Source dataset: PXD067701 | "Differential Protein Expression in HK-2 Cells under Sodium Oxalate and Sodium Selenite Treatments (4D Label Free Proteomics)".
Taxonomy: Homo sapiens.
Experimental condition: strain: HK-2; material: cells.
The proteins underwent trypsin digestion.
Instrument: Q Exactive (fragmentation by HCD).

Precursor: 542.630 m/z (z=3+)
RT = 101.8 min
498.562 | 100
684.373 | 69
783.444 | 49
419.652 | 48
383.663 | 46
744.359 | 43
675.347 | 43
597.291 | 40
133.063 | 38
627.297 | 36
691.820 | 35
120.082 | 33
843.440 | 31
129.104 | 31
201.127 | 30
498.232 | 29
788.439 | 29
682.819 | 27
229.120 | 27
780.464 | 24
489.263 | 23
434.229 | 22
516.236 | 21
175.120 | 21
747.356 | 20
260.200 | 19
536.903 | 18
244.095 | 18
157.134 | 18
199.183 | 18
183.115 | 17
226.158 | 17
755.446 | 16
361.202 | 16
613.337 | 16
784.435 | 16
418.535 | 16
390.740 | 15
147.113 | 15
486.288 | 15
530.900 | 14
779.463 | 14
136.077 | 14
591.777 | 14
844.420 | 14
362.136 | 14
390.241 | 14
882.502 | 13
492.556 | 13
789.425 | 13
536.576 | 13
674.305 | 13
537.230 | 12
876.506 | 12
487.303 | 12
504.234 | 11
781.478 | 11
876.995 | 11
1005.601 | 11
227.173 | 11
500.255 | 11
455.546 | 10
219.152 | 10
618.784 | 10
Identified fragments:
ion	m/z
y1 +K	147.113
y4 +GTE	434.229
y5 +Y	597.291
y6 +F	744.359
y7 +V	843.440
b4	500.255
b5 +L	613.337
b6 +A	684.373
b7 +V	783.444
b8 +V	882.502
y1-H2O	129.104
a7	755.446
imm F	120.082
imm Y	136.077
Top candidate: DRDLLAVVFYGTEK
Assignment confidence: firm
Formula: C74H116N18O23; Calculated mass: 1624.8461 Da; Bond coverage: 8 of 13; Protein: X-ray repair cross-complementing protein 6 (XRCC6, P12956)